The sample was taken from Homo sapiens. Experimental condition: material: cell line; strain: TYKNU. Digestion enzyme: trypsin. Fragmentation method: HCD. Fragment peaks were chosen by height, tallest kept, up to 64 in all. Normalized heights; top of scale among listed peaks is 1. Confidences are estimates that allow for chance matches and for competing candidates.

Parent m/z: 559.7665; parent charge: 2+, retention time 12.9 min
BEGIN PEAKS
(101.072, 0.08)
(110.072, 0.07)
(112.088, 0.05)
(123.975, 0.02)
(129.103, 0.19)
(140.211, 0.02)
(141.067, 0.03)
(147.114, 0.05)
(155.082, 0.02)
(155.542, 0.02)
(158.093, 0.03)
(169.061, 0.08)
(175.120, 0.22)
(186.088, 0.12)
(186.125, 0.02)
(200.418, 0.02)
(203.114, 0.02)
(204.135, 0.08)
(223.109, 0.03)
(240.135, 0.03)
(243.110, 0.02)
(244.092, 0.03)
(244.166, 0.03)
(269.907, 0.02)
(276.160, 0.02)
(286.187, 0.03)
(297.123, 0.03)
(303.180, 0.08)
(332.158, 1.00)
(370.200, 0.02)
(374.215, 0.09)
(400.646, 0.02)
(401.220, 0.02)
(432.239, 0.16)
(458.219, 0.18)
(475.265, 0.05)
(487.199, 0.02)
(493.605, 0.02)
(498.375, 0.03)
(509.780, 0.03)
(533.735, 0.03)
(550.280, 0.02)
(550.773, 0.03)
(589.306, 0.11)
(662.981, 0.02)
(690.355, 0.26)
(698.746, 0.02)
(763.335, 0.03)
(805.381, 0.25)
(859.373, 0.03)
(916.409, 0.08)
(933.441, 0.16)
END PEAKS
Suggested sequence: ANQDTNTAQR
Reliability: very high
Precursor error: +6.5 ppm | Intensity explained: 46% | Bonds covered: 8 of 9 | Protein match: Ras GTPase-activating-like protein IQGAP3 (IQGAP3, Q86VI3) | Organism: Homo sapiens | Observed mass: 1117.518 Da | Order not shown by the fragments: A1-N2
Peak assignments: 690.355: y6, 805.381: y7, 175.120: y1, 458.219: y8-H2O²⁺, 933.441: y8, 186.088: b2, 589.306: y5, 374.215: y3, 101.072: imm. Q, 169.061: b2-NH3, 916.409: y8-NH3, 303.180: y2, 475.265: y4, 112.088: imm. R-NH3, 244.092: internal QD, 297.123: b3-NH3, 158.093: a2, 243.110: internal NQ